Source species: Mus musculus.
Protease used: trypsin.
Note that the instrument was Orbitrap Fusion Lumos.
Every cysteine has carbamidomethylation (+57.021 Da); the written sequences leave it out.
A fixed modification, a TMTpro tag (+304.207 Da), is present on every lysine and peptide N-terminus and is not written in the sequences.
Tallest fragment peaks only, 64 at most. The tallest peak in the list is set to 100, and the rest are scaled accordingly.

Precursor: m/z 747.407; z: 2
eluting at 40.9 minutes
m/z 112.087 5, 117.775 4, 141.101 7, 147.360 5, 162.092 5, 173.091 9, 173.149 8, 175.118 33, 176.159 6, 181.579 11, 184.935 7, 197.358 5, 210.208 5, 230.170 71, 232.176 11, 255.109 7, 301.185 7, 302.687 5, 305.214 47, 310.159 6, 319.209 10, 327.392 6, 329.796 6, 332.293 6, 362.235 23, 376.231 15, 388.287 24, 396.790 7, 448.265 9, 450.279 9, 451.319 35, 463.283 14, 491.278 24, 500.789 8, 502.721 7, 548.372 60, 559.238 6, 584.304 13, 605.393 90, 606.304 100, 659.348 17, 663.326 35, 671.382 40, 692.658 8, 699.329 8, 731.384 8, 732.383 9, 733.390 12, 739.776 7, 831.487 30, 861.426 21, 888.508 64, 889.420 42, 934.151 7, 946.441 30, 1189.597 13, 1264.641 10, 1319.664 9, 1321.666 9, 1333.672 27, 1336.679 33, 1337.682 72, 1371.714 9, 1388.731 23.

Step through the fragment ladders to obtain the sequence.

Precursor at m/z 747.407 and 2+, hence neutral mass 1492.799 Da.

Here is the y series, read from the C-terminus and starting from water plus a proton (19.018):
y1 451.319: +432.301 = K(+304.21)
y2 548.372: +97.053 = P
y3 605.393: +57.021 = G
y5 831.487: +226.094 = a gap that may be E + P (this step gives no order)
y6 888.508: +57.021 = G
Last y -> MH+ (whole peptide): 605.30 = a gap that may be D + W, after taking off the terminal +304.21 (this step gives no order)

Here is the b series, read from the N-terminus and starting from a proton (1.007):
b1 362.235: +361.228 = G with the terminal +304.21
b2 491.278: +129.043 = E
b3 606.304: +115.026 = D
b4 663.326: +57.022 = G
b6 889.420: +226.094 = a gap that may be E + P (this step gives no order)
b7 946.441: +57.021 = G
Beyond the last b ion, up to the whole peptide (MH+, less water): 529.36 = a gap that may be K(+304.21) + P (this step gives no order)

These singly charged ions give only part of the sequence: GEDG<gap 226.094>GPK.

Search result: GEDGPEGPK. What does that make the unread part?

226.094 = PE (calculated 226.095)
The peptide's calculated mass is 1492.802 Da.

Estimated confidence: 99%
Interpreted peaks: 606.30 (b3) | 605.39 (y3) | 888.51 (y6) | 548.37 (y2) | 305.21 (cleaved tag) | 889.42 (b6) | 663.33 (b4) | 451.32 (y1) | 946.44 (b7) | 831.49 (y5) | 491.28 (b2) | 362.24 (b1) | 861.43 (a6) | 463.28 (a2)